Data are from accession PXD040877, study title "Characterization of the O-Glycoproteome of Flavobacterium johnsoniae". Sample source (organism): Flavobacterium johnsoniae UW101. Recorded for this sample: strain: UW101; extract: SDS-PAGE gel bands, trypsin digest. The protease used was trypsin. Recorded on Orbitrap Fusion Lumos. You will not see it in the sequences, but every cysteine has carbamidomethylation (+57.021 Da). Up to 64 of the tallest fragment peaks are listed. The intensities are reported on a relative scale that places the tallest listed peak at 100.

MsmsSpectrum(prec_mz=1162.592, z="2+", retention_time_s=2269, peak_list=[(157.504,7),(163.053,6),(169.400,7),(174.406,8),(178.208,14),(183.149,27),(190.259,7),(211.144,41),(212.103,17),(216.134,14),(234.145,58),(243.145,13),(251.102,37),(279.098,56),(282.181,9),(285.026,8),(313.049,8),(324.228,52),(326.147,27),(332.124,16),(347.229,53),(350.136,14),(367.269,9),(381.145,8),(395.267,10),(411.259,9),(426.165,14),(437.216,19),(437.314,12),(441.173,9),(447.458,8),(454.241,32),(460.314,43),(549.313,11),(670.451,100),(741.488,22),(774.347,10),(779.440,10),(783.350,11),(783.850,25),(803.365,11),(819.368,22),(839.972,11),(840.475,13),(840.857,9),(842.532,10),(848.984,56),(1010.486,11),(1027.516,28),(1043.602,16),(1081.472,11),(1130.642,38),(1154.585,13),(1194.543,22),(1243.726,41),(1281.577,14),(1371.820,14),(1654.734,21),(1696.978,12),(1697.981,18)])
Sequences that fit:
1. DYFSDPNNKLSSNTAPILLSK - secure
Calculated monoisotopic mass: 2323.1696 Da
Matched intensity: 76%
Cleavages seen: 13 of 20
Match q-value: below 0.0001
Measured neutral mass: 2323.169 Da
Order not fixed by the main ion series: D1-Y2, S4-D5, P6-N8, S12-N13, P16-I17, S20-K21
Peak assignments:
183.149,internal-PI-CO
211.144,internal-PI
212.103,internal-PN
216.134,y2-H2O
234.145,y2
243.145,internal-NK
251.102,a2
279.098,b2
282.181,internal-API
324.228,internal-PIL
326.147,internal-PNN
332.124,internal-FSD-H2O
347.229,y3
350.136,internal-FSD
395.267,internal-APIL
426.165,b3
437.314,internal-PILL
441.173,internal-DPNN
454.241,internal-PNNK
460.314,y4
670.451,y6
741.488,y7
783.350,b14-H2O^2
839.972,y16-H2O^2
840.475,y16-NH3^2
842.532,y8
848.984,y16^2
1043.602,y10
1130.642,y11
1194.543,b10
1243.726,y12
1281.577,b11
1371.820,y13
1654.734,b15